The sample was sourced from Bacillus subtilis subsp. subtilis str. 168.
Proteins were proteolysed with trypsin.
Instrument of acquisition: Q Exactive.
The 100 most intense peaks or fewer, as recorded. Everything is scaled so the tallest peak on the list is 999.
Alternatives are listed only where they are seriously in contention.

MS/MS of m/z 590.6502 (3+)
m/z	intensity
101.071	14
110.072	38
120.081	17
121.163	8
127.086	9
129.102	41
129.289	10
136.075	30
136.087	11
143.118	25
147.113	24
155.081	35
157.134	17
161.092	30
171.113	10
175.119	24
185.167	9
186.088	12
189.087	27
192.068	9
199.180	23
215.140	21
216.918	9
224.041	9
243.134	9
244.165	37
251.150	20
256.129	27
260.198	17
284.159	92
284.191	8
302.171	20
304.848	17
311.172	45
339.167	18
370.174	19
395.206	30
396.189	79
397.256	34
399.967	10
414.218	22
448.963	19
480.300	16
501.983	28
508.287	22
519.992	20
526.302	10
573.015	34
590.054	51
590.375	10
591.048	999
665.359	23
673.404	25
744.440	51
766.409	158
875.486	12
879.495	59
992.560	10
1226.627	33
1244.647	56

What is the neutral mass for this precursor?
(m/z − 1.00728) × 3 = 1768.929 Da.

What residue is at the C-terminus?
Residue: lysine (K).

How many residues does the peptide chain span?
Residue count: 17.

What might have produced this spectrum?
QGGLGIPGTNMALYHLK
How sure: very high

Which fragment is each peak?
a1 (101.071), H immonium (110.072), y1-18 (129.102), Y immonium (136.075), y1 (147.113), b2 (186.088), int PGT (256.129), y2 (260.198), b4-17 (339.167), int PGTN (370.174), b5-18 (395.206), b5-17 (396.189), y3 (397.256), b6-18 (508.287), b6 (526.302), y5 (673.404), y6 (744.440), y7 (875.486), y11-18 (1226.627), y11 (1244.647)

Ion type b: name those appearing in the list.
b2 and b6.